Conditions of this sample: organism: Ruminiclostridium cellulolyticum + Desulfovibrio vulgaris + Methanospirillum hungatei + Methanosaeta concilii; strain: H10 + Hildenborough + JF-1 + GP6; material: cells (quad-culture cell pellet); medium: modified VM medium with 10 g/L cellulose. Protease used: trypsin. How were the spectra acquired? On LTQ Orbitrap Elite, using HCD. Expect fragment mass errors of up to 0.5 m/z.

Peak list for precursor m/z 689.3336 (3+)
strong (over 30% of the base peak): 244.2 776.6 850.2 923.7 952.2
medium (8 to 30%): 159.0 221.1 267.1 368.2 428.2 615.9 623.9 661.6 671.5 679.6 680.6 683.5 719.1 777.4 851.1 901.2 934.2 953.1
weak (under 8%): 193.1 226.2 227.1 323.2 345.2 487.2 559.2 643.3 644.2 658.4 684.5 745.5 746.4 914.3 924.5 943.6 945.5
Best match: YGFFDDTNREYVITTPK
Match confidence: 99%
Modifications: none
Chemical formula: C95H136N22O30
Calculated monoisotopic mass: 2064.9793 Da
Mass error: -0.1 ppm
From protein: Glycosyltransferase 36 (Ccel_2109, B8I421)
Position in protein: 3-19
Residues the ladder does not order: T7-Y11, V12-T14, P16-K17
Labelled peaks:
193.1: a2
221.1: b2
226.2: y2-H2O
244.2: y2
345.2: y3
368.2: b3
428.2: y4-H2O
487.2: a4
658.4: y6
661.6: y11^2
683.5: p-H2O^3
719.1: y12^2
776.6: y13^2
850.2: y14^2
923.7: y15^2
952.2: y16^2